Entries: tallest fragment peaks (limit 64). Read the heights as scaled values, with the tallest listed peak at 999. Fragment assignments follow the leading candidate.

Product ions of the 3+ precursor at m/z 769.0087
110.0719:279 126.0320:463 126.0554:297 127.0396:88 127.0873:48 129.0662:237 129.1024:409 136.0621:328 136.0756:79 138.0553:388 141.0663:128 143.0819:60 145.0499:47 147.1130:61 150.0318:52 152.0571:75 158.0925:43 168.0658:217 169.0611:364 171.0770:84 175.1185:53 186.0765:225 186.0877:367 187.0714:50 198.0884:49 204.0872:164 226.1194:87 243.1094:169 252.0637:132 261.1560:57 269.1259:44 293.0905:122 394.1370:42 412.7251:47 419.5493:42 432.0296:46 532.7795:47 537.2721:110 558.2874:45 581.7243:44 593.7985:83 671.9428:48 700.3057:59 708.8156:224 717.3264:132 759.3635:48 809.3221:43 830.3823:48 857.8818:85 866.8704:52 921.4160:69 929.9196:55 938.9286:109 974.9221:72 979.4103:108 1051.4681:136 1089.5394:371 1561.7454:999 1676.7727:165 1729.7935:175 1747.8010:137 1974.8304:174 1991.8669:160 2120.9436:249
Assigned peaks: 129.1024 y1-H2O; 186.0877 b2; 169.0611 b2-NH3; 110.0719 immonium H; 1729.7935 y17-H2O; 243.1094 b3; 1676.7727 y16; 1991.8669 y19; 1747.8010 y17; 1051.4681 y21-H2O 2+; 938.9286 y18 2+; 147.1130 y1; 261.1560 y2; 929.9196 y18-H2O 2+; 830.3823 y16-NH3 2+; 412.7251 y7 2+; 158.0925 a2
Interpretation: GQGADEADGGSAINTVHQNAINK with a calcium ion in place of two protons (+37.947 Da); the site is not settled (low)
Measured neutral mass: 2304.004 Da

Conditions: Sampled organism(s): Exaiptasia diaphana. Sample conditions: material: whole anemones; extract: TiO2 phosphopeptide enrichment after high pH fractionation. The protein sample was treated with trypsin for digestion. Where isotope peaks gave a fragment's charge, it was converted to its singly charged m/z.